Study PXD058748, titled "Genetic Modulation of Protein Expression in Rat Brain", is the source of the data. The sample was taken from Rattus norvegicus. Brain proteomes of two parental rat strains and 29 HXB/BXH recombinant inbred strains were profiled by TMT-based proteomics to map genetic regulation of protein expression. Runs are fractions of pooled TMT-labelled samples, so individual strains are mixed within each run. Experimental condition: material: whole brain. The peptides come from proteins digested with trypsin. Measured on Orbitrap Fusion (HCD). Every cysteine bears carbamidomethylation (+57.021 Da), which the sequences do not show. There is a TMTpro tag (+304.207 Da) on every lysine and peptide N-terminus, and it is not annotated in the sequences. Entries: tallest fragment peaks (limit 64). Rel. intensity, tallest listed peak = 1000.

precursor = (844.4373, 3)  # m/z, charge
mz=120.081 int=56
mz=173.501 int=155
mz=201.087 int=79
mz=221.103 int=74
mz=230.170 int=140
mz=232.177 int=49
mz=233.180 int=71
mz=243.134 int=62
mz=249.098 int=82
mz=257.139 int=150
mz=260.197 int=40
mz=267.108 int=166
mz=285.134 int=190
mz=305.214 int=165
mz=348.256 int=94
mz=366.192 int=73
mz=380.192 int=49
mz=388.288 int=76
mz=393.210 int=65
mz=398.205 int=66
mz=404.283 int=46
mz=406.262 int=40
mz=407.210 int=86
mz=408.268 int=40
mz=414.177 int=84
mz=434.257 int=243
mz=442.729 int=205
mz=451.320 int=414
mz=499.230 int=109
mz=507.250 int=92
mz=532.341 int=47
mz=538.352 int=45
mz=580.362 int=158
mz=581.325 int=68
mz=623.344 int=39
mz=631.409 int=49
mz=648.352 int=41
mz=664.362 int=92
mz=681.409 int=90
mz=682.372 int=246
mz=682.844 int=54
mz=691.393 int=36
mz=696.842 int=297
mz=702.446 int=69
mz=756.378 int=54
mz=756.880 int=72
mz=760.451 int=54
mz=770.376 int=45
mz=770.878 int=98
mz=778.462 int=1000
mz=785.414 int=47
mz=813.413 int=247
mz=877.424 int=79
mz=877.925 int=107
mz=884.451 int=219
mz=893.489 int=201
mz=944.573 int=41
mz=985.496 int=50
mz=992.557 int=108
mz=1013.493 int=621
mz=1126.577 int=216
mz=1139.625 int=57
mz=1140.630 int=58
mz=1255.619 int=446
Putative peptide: EFTMAEIEHFVDPTEK
Posterior probability: 0.99
Monoisotopic mass: 2530.2911 Da; Matched intensity: 76%; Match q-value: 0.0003; From protein: Glycine--tRNA ligase (Gars1, Q5I0G4); Residues the ladder does not order: none
Assignments: y1 +K 451.320 | y2 +E 580.362 | y3 +T 681.409 | y4 +P 778.462 | y5 +D 893.489 | y6 +V 992.557 | y7 +F 1139.625 | b1 +E 434.257 | b2 +F 581.325 | b3 +T 682.372 | b4 +M 813.413 | b5 +A 884.451 | b6 +E 1013.493 | b7 +I 1126.577 | b8 +E 1255.619 | b9(2+) +H 696.842 | b10(2+) +F 770.376 | b12(2+) +VD 877.424 | y4-H2O 760.451 | b3-H2O 664.362 | a1 406.262 | a4 785.414 | a6 985.496 | internal AE 201.087 | internal EI 243.134 | internal EH-H2O 249.098 | internal HF-CO 257.139 | internal EH 267.108 | internal HF 285.134 | internal IEH 380.192 | internal EHF 414.177 | internal HFVD 499.230 | Imm-F 120.081 | intact tag 305.214 | b12(2+)+i 877.925 | y7+i 1140.630